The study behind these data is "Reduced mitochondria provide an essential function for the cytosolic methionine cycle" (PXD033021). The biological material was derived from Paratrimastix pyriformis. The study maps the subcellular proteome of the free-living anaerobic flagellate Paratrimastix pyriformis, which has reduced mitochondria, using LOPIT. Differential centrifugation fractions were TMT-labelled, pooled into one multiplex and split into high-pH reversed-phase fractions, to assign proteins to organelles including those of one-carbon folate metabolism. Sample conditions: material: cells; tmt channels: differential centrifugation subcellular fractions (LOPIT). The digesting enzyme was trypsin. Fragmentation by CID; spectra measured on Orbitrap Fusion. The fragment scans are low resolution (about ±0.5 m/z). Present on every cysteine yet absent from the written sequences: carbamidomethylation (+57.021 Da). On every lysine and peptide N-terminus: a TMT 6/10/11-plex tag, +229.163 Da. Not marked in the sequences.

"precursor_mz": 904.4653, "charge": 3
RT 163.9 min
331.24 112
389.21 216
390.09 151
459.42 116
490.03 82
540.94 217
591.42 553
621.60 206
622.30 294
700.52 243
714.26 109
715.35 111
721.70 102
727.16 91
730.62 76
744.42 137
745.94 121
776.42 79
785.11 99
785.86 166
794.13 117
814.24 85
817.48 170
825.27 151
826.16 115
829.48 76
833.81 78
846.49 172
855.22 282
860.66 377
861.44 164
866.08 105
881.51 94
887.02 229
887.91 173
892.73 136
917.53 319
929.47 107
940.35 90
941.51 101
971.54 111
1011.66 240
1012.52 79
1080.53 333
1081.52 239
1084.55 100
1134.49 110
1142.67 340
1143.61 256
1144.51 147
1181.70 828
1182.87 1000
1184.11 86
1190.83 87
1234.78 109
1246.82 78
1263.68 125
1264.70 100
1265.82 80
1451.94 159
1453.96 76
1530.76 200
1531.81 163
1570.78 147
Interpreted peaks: y3 331.24, y7 730.62, y8 817.48, y11 1142.67, y14 1530.76, b5 846.49, b6 917.53, b6 2+ 459.42, b7 1080.53, b7 2+ 540.94, b8 1181.70, b8 2+ 591.42, b12 2+ 833.81, b18 2+ 1134.49, b5-NH3 829.48, b11-H2O 2+ 776.42, b7 isotope 1081.52, y11 isotope 1143.61, y14 isotope 1531.81
Call: SEWLTAYTPYQPEVSQGTLQAL
Chance of being right: 0.90
Close rivals: nothing close
Elemental formula: C121[13C]4H188N27[15N]O39; Precursor mass error: +1.8 ppm; Share of listed intensity explained: 38%; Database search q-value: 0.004; Observed mass: 2710.374 Da; Cleavage: one end was not made by the enzyme